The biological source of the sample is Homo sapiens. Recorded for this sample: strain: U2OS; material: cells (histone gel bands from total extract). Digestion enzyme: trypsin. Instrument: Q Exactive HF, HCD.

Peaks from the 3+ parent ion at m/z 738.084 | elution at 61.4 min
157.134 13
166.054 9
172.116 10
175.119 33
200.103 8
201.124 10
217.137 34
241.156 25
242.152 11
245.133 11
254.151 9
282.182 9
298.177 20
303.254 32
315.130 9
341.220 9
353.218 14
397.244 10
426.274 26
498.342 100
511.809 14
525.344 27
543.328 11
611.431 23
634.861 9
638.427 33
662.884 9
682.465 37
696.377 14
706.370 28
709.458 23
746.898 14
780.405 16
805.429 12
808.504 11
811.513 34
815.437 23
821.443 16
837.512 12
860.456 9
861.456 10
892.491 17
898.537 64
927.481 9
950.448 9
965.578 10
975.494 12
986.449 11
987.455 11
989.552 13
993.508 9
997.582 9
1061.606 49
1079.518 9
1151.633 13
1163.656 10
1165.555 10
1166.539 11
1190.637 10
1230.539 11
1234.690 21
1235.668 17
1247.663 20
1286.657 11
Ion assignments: 157.13 a1; 175.12 y1; 200.10 internal AQ; 241.16 y4-NH3^2+; 242.15 b2; 282.18 internal AIP; 315.13 internal QGE; 341.22 internal GK[Propionyl]V; 397.24 y7-H2O^2+; 426.27 b3; 498.34 y4; 511.81 b9^2+; 525.34 b4; 611.43 y5; 638.43 b5; 682.47 y6; 709.46 b6; 811.51 y7; 837.51 b7; 898.54 y8; 965.58 b8; 1061.61 y9; 1151.63 b10; 1190.64 y10; 1247.66 y11
Proposed peptide: K[Propionyl]GK[Propionyl]VLAQQGEYSEAIPILR 60%; alternatively [Propionyl]-KGK[Propionyl]VLAQQGEYSEAIPILR 30%
Source protein: Peptidyl-prolyl cis-trans isomerase FKBP8 (FKBP8, Q14318)
Location: 312-330
Protein's organism: Homo sapiens
Measured neutral mass: 2211.230 Da